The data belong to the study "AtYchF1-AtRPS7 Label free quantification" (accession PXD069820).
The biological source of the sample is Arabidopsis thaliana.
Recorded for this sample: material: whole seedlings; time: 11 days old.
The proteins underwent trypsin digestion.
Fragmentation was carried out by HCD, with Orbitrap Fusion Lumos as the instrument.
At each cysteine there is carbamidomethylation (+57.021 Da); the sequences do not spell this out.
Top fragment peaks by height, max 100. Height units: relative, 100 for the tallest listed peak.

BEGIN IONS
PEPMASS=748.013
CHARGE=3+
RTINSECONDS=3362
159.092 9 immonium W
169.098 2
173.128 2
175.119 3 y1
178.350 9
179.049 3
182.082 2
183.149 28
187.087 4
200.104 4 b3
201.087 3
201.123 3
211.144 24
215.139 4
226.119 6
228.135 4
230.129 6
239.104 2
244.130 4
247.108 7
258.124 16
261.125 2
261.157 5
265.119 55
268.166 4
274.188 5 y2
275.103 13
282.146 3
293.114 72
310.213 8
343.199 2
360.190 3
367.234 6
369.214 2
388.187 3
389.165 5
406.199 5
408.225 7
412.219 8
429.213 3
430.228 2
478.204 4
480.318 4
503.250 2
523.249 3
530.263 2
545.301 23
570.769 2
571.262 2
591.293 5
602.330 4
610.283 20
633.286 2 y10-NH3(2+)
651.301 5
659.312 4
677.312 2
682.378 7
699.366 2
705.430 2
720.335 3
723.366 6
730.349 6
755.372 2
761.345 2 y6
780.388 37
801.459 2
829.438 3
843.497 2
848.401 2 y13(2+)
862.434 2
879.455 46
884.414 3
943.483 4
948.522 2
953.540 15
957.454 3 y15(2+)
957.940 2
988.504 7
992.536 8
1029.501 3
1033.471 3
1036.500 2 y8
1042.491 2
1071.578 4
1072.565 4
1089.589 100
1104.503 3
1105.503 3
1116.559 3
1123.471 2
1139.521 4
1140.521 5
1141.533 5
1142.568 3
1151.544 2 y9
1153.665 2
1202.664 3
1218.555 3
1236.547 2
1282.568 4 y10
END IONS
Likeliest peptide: GAAEFAWNIMDFKEDQDVR
Posterior probability: 90%
Chemical formula: C99H144N26O32S; Theoretical neutral mass: 2241.0161 Da; Intensity explained: 5%; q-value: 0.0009; Taxon: Arabidopsis thaliana; Order not shown by the fragments: G1-A3, F5-A6, W7-I9, F12-K13, E14-D17